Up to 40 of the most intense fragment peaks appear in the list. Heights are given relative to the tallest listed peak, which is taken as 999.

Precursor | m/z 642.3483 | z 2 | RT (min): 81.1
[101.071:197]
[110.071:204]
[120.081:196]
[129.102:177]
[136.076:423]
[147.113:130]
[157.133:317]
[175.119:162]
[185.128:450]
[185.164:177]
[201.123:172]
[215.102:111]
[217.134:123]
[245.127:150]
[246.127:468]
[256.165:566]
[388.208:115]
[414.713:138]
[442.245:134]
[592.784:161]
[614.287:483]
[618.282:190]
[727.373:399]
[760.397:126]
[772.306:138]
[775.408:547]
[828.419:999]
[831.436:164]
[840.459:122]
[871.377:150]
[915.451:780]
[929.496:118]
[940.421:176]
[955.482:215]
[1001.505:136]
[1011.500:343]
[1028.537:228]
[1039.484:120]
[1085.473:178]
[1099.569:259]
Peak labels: 175.119 is y1, 618.282 is y6, 828.419 is y8, 414.713 is y8^2, 915.451 is y9, 1028.537 is y10, 1099.569 is y11, 185.128 is b2, 256.165 is b3, 1011.500 is y10-17, 157.133 is a2, 201.123 is internal LS
Putative peptide: ALALSPLGAEGER
Confidence in the match: very high, 99%
Mods: none
Molecular formula: C55H94N16O19
Theoretical neutral mass: 1282.6881 Da
Mass error: -4.7 ppm
Share of listed intensity explained: 44%
Backbone bonds with an ion: 6 of 12
Neutral mass: 1282.682 Da

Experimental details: Digestion of the proteins employed trypsin. Fragmentation used: HCD.